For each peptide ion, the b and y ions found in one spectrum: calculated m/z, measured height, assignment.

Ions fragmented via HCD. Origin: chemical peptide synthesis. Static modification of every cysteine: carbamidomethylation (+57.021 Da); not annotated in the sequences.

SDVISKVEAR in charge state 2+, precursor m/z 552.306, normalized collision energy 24
[175.119,4.9] = y1
[203.066,9.6] = b2
[246.156,45.8] = y2
[301.685,1.3] = y5++
[302.135,76.8] = b3
[345.201,6.8] = y6++
[375.199,10.4] = y3
[401.743,36.5] = y7++
[415.219,18.9] = b4
[451.277,100.0] = y8++
[474.267,28.1] = y4
[502.251,9.4] = b5
[508.790,8.7] = y9++
[602.362,24.7] = y5
[630.346,2.4] = b6
[689.394,90.4] = y6
[729.414,5.0] = b7
[802.478,32.9] = y7
[858.457,20.8] = b8
[901.547,4.8] = y8
[929.494,1.5] = b9

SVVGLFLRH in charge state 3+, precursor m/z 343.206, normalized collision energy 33
[156.077,65.1] = y1
[187.108,25.9] = b2
[286.669,18.7] = y4++
[312.178,28.5] = y2
[343.198,9.6] = b4
[425.262,52.5] = y3
[572.330,100.0] = y4
[685.414,19.0] = y5
[742.436,89.7] = y6

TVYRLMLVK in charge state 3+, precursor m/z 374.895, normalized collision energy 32
[147.113,100.0] = y1
[201.123,17.4] = b2
[246.181,27.2] = y2
[260.648,1.0] = b4++
[359.265,5.6] = y3
[380.249,3.2] = y6++
[461.781,43.2] = y7++
[490.306,2.9] = y4
[511.315,12.3] = y8++
[520.288,5.0] = b4
[603.390,2.6] = y5
[633.372,4.3] = b5
[759.491,1.8] = y6
[764.412,3.7] = b6
[877.496,2.0] = b7
[922.554,1.7] = y7

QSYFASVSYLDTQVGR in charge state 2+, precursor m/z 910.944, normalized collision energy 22
[175.119,2.6] = y1
[216.098,12.0] = b2
[232.140,19.4] = y2
[331.209,9.2] = y3
[379.161,18.3] = b3
[459.267,7.0] = y4
[526.230,13.0] = b4
[560.315,16.1] = y5
[597.267,14.5] = b5
[612.815,0.9] = y11++
[675.342,26.1] = y6
[684.299,5.8] = b6
[721.867,2.2] = y13++
[783.367,10.6] = b7
[788.426,25.8] = y7
[803.399,6.1] = y14++
[846.915,0.8] = y15++
[870.399,4.7] = b8
[951.489,28.7] = y8
[1033.463,1.1] = b9
[1038.521,100.0] = y9
[1137.590,21.2] = y10
[1146.547,2.5] = b10
[1224.622,45.0] = y11
[1261.573,2.4] = b11
[1295.659,25.5] = y12
[1362.621,0.6] = b12
[1442.727,15.3] = y13
[1490.680,1.0] = b13
[1589.748,2.2] = b14
[1605.791,5.3] = y14
[1692.823,0.7] = y15

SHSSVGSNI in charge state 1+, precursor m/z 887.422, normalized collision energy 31
[225.098,100.0] = b2
[246.145,11.2] = y2
[312.130,46.8] = b3
[390.198,4.8] = y4
[399.162,34.8] = b4
[489.267,7.2] = y5
[498.231,29.9] = b5
[555.252,21.4] = b6
[642.284,14.4] = b7
[663.331,9.0] = y7
[756.327,20.5] = b8
[800.390,9.3] = y8

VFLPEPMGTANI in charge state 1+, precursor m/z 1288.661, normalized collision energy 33
[246.145,3.9] = y2
[247.144,26.6] = b2
[317.182,3.7] = y3
[360.228,8.1] = b3
[475.251,4.9] = y5
[606.292,5.4] = y6
[703.344,100.0] = y7
[929.440,27.1] = y9
[1042.524,6.4] = y10

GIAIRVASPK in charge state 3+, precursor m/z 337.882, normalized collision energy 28
[147.113,41.2] = y1
[171.113,42.0] = b2
[242.150,2.5] = b3
[244.166,100.0] = y2
[256.171,2.6] = b5++
[331.198,13.9] = y3
[341.224,23.0] = b7++
[385.748,10.0] = y7++
[402.235,3.9] = y4
[421.266,77.6] = y8++
[501.303,7.1] = y5
[511.335,27.0] = b5
[657.404,6.3] = y6

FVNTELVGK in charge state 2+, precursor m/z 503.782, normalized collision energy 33
[147.113,8.2] = y1
[204.134,34.0] = y2
[247.144,5.7] = b2
[303.203,20.1] = y3
[323.692,0.9] = y6++
[361.187,4.1] = b3
[416.287,14.2] = y4
[462.235,1.7] = b4
[545.329,15.0] = y5
[646.377,100.0] = y6
[704.361,1.5] = b6

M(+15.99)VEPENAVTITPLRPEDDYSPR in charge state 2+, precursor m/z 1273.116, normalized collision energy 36
[175.119,12.3] = y1
[247.111,8.4] = b2
[272.172,11.9] = y2
[359.204,4.4] = y3
[376.154,4.8] = b3
[522.267,100.0] = y4
[637.294,45.8] = y5
[672.831,5.8] = y11++
[752.321,8.4] = y6
[779.897,3.9] = y13++
[830.420,2.9] = y14++
[915.473,6.5] = y16++
[972.495,11.3] = y17++
[978.416,19.9] = y8
[1085.542,39.3] = y19++
[1150.064,2.8] = y20++
[1199.598,7.3] = y21++